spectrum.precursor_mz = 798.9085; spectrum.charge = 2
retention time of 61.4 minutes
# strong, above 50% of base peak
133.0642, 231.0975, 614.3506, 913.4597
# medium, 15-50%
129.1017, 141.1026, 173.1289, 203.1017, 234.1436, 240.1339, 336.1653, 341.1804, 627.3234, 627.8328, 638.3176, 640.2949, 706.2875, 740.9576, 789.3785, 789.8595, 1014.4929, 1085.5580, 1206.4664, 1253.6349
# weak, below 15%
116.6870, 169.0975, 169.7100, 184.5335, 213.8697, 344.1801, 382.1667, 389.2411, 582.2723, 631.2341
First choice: TEIPAATPSDPQLKE
Conf.: 99%
Not ruled out: nothing close
Modified residues: none
Calculated monoisotopic mass: 1595.8043 Da
Mass error: -1.1 ppm
Bond coverage: 7 of 14
Organism: Arabidopsis thaliana
Order not fixed by the main ion series: T1-E2, P4-A5, P8-D10, P11-Q12, L13-E15
Fragment matches:
141.1026	int PA-CO
169.0975	int PA
203.1017	a2
231.0975	b2
240.1339	int PAA
341.1804	int PAAT
344.1801	b3
389.2411	y3
614.3506	y5
627.3234	y12(2+)
638.3176	int PSDPQL
913.4597	y8
1014.4929	y9
1085.5580	y10
1253.6349	y12

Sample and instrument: Organism(s): Arabidopsis thaliana. Sample conditions: material: leaf; extract: anti-GFP immunoprecipitate, on-bead tryptic digest. Peptides were produced with trypsin as the protease. Instrument: LTQ Orbitrap.